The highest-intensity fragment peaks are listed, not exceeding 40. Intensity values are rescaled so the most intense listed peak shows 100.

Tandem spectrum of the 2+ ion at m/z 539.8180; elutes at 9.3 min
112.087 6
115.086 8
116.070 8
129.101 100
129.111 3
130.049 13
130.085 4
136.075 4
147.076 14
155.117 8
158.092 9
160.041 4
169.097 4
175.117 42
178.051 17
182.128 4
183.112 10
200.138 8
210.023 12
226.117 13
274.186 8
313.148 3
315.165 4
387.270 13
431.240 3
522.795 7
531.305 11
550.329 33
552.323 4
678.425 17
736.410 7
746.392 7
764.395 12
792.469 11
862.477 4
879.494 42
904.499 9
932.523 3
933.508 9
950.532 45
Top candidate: KASNKYIVR (confidence 99%)
Modifications: none | Chemical formula: C48H83N15O13 | Monoisotopic mass: 1077.6295 Da | Mass error: -7.4 ppm | Backbone bonds with an ion: 8 of 8 | Source protein: Large ribosomal subunit protein uL2 (rplB, Q9L0D7) | Location: 262-270 | Species: Streptomyces coelicolor
Marked peaks:
* 112.087 = immonium R-NH3
* 136.075 = immonium Y
* 158.092 = y1-NH3
* 175.117 = y1
* 182.128 = b2-H2O
* 183.112 = b2-NH3
* 200.138 = b2
* 274.186 = y2
* 387.270 = y3
* 431.240 = y7-H2O^2+
* 531.305 = precursor-NH3^2+
* 550.329 = y4
* 678.425 = y5
* 792.469 = y6
* 862.477 = y7-NH3
* 879.494 = y7
* 932.523 = y8-H2O
* 933.508 = y8-NH3
* 950.532 = y8

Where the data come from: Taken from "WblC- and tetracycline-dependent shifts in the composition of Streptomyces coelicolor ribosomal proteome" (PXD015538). The sample material stems from Streptomyces coelicolor A3(2). YEME cultures treated with 0.25 µg/ml tetracycline for 2 h; 70S ribosomes purified by sucrose gradient, urea denatured, reduced, alkylated, trypsin digested, C18 cleaned; nanoLC C18 100 min gradient, Q Exactive HCD, label-free quantification in MaxQuant. Sample details: strain: A3(2); material: 70S ribosome fraction; genotype: wild type; treatment: untreated. Proteins were cut into peptides with trypsin. Run on Q Exactive, fragmented with HCD.